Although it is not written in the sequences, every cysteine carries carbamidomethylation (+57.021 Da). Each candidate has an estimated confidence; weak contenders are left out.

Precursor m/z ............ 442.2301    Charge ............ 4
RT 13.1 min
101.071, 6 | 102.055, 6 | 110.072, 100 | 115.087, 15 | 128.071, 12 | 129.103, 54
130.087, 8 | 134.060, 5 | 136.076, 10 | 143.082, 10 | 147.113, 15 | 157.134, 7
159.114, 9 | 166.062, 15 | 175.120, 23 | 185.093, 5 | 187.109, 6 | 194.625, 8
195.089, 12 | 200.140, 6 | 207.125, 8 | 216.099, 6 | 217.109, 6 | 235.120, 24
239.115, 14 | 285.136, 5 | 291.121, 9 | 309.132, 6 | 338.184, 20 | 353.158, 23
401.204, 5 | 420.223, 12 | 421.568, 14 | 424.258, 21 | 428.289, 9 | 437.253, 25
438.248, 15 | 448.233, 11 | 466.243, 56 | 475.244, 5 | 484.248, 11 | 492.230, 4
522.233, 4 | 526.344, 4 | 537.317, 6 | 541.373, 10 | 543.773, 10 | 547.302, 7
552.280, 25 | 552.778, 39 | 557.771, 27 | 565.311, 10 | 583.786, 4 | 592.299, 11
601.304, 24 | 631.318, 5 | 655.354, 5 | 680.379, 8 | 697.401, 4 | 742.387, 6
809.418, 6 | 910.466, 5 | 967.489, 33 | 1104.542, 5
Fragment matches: imm E = 102.055, imm H = 110.072, imm Y = 136.076, y1 = 175.120, int. HG = 195.089, int. PH-CO = 207.125, int. TN = 216.099, int. PH = 235.120, b2 = 239.115, y2 = 338.184, b3 = 353.158, y10³⁺ = 401.204, y3-NH3 = 420.223, int. NLVP = 424.258, y3 = 437.253, a4 = 438.248, b4-H2O = 448.233, b4 = 466.243, y8-H2O²⁺ = 475.244, y8²⁺ = 484.248, int. PHGTE = 522.233, a5 = 537.317, b10²⁺ = 543.773, b5-H2O = 547.302, y4 = 552.280, y9²⁺ = 552.778, b5 = 565.311, y10-H2O²⁺ = 592.299, y10²⁺ = 601.304, y5 = 680.379, y6 = 809.418, y7 = 910.466, y8 = 967.489, y9 = 1104.542
Interpretation: HTNLVPHGTEKDVYR, probability 0.99
Mods: none | Formula: C77H120N24O24 | Matched intensity: 67% | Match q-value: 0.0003 | Species: Mus musculus | Observed mass: 1764.891 Da | Order not fixed by the main ion series: H1-T2

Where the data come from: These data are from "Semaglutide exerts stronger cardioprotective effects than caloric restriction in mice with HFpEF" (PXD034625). The biological source of the sample is Mus musculus. Sample conditions: material: blood plasma. Digestion of the proteins employed trypsin. The technique used to fragment the peptides was HCD.